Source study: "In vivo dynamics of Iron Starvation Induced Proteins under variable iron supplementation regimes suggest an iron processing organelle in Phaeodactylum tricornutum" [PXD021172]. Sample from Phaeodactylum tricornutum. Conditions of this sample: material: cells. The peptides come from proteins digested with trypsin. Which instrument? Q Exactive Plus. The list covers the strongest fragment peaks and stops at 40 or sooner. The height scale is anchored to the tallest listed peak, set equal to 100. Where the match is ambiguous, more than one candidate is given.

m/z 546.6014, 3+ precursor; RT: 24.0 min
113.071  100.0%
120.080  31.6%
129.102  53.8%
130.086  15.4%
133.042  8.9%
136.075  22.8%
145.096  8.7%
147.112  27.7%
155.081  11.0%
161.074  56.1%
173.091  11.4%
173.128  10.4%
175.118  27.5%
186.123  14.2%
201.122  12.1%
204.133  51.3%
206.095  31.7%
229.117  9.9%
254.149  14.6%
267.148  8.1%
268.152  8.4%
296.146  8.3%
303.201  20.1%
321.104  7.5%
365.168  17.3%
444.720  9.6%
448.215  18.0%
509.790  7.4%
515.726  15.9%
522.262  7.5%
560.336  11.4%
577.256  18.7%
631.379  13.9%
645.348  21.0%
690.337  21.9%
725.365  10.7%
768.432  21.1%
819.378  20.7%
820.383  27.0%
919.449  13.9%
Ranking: {"[Carbamidomethyl]-MC[Carbamidomethyl]GVDHIHAGTVVGK": "fair", "M[Carbamidomethyl]C[Carbamidomethyl]GVDHIHAGTVVGK": "speculative"}
These differ only in where the modification sits.
Protein match: Ribulose bisphosphate carboxylase large chain (rbcL, Q9TK52) | Location: 323-337
Peak annotations, assuming the first:
147.112: y1 +K
204.133: y2 +G
303.201: y3 +V
560.336: y6 +GTV
631.379: y7 +A
768.432: y8 +H
509.790: y10(2+) +HI
645.348: y13(2+) +GVD
725.365: y14(2+) +C[Carbamidomethyl]
129.102: y1-H2O
130.086: y1-NH3
186.123: y2-H2O
161.074: a1
321.104: a2
133.042: immonium C(cam)